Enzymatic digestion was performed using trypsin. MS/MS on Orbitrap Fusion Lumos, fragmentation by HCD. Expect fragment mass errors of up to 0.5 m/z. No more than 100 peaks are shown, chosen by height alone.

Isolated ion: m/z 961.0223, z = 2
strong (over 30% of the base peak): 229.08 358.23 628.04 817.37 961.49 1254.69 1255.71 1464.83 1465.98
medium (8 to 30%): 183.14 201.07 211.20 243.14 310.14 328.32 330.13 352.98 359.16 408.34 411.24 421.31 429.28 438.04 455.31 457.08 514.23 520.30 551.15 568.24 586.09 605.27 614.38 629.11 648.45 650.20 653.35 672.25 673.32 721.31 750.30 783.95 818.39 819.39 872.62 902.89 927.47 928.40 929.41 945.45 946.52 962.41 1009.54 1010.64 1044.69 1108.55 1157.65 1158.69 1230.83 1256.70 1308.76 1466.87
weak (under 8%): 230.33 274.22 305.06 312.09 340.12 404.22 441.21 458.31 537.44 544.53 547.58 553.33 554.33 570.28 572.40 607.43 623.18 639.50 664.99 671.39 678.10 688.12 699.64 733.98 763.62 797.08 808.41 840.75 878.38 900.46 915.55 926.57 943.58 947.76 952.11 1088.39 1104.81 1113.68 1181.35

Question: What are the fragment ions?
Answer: y5 (605.27) | y7 (817.37) | y8 (945.45) | y9 (1044.69) | y10 (1157.65) | y11 (1254.69) | y11^2 (628.04) | y13 (1464.83) | b2 (229.08) | b3 (358.23) | b4 (457.08) | b5 (554.33) | y8-H2O (927.47) | y8-NH3 (928.40) | y10-H2O^2 (570.28) | b2-H2O (211.20) | b3-H2O (340.12) | a2 (201.07) | a3 (330.13) | a4 (429.28) | a6 (639.50) | p-H2O^2 (952.11) | b3 13C (359.16) | y7 13C (818.39) | y8-NH3 13C (929.41) | y8 13C (946.52) | y11 13C (1255.71) | y13 13C (1465.98)

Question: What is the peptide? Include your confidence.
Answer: VEEVPLPIVQPDEVMVK
Estimated probability: 99%

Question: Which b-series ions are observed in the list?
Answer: b2, b3, b4 and b5.